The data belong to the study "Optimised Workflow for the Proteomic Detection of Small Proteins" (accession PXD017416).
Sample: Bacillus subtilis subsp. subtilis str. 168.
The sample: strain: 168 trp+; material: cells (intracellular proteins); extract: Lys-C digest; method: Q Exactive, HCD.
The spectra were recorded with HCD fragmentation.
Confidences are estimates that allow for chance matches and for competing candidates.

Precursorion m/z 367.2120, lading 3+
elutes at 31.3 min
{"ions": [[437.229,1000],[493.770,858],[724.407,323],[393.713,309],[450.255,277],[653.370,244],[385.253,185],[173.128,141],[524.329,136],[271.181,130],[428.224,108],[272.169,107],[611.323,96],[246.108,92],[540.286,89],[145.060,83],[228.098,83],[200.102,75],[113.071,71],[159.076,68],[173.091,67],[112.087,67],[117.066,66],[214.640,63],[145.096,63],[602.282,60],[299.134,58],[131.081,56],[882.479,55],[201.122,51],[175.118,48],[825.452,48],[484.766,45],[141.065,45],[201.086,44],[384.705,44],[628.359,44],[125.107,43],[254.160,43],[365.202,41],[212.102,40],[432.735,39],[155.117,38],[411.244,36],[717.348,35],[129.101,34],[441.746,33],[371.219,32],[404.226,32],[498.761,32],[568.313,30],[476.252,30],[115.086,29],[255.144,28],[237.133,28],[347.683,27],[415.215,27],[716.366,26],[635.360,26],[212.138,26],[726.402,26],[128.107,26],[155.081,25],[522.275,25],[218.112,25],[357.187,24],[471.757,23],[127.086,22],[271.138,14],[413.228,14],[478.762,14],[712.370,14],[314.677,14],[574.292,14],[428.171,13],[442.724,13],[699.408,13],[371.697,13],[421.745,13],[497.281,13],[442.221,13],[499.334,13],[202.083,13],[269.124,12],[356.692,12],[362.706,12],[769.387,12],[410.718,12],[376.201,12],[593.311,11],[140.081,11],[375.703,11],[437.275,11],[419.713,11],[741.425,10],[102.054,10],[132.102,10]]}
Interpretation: LSGTAERPRL
Certainty: high
Mods: none
Calculated mass: 1098.6146 Da
Bonds covered: 7 of 9
From protein: Large ribosomal subunit protein uL18 (rplR, P46899)
Organism: Bacillus subtilis
Specificity: one end was not made by the enzyme
Interpreted peaks: y9++ (493.770), y6-NH3 (724.407), y8++ (450.255), y5-NH3 (653.370), y3 (385.253), a2 (173.128), y4-NH3 (524.329), y4++ (271.181), int(SGT) (246.108), int(SGT-H2O) (228.098), Imm-R-NH3 (112.087), y8-NH3 (882.479), b2 (201.122), y7-NH3 (825.452), b9++ (484.766), y8-NH3++ (441.746), y6++ (371.219), b9-NH3++ (476.252), int(AER) (357.187), y7-NH3++ (413.228), y7++ (421.745), y6-NH3++ (362.706), y6 (741.425), Imm-E (102.054), y1 (132.102)